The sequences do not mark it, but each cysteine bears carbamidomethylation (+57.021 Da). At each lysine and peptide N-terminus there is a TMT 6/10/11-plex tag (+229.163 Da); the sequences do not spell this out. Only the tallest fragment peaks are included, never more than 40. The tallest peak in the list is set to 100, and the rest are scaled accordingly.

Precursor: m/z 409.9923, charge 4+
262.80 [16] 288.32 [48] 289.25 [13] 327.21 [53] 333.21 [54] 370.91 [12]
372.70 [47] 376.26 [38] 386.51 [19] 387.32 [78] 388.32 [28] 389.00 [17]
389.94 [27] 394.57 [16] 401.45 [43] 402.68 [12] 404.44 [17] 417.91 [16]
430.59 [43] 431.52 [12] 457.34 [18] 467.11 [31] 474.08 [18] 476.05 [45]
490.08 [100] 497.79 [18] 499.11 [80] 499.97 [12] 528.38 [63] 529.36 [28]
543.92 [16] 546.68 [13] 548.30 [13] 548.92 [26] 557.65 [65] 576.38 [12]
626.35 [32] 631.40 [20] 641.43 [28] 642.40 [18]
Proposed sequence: VQALHTAYHVLR, good
PTMs: only the fixed ones
Calculated monoisotopic mass: 1635.9412 Da
Precursor mass error: -0.7 ppm
Backbone bonds with an ion: 8 of 11
Species: Homo sapiens
Order not fixed by the main ion series: V1-Q2, T6-A7, L11-R12
Identified fragments: {"262.80": "y4²⁺", "288.32": "y2", "333.21": "y8³⁺", "387.32": "y3", "388.32": "y3 M+1", "389.94": "b5²⁺", "430.59": "y7²⁺", "457.34": "b2", "476.05": "b7²⁺", "499.11": "y8²⁺", "528.38": "b3", "529.36": "b3 M+1", "557.65": "b8²⁺", "641.43": "b4"}

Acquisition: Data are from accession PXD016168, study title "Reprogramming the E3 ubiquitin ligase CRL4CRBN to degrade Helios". The sample was obtained from Homo sapiens. Conditions of this sample: run type: fraction series; strain: Jurkat; material: cells; health: T-cell acute lymphoblastic leukemia cell line; time: 4 hours; tmt channels: vehicle (DMSO) x3, ALV1 1 µM, ALV2 1 µM; fraction: 23. Digested with trypsin. The fragmentation method was CID, and the measurements were made on Orbitrap Fusion Lumos. Low-resolution MS/MS; allow 0.5 m/z on fragment masses.